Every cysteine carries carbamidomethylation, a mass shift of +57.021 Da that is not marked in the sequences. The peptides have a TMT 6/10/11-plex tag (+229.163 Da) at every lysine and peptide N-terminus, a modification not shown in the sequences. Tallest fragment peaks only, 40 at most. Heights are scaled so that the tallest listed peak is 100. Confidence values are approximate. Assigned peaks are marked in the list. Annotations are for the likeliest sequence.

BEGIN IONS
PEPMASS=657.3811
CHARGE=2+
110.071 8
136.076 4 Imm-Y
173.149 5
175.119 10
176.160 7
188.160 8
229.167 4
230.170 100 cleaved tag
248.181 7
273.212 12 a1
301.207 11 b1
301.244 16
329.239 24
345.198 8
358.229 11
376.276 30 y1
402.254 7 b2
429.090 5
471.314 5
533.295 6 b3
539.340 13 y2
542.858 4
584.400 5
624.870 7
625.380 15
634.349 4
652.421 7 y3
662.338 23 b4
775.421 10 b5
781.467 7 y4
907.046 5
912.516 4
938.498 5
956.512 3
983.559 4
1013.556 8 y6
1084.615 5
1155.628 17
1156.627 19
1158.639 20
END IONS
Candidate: ATMELYK
P(correct): 0.98
Could also be: n/a
Molecular formula: C54[13C]8H102N10[15N]2O16S | Matched intensity: 51% | Neutral mass: 1312.748 Da

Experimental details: The sample was obtained from Rattus norvegicus. The digestion used trypsin. Measurements were performed with LTQ Orbitrap Elite as the instrument.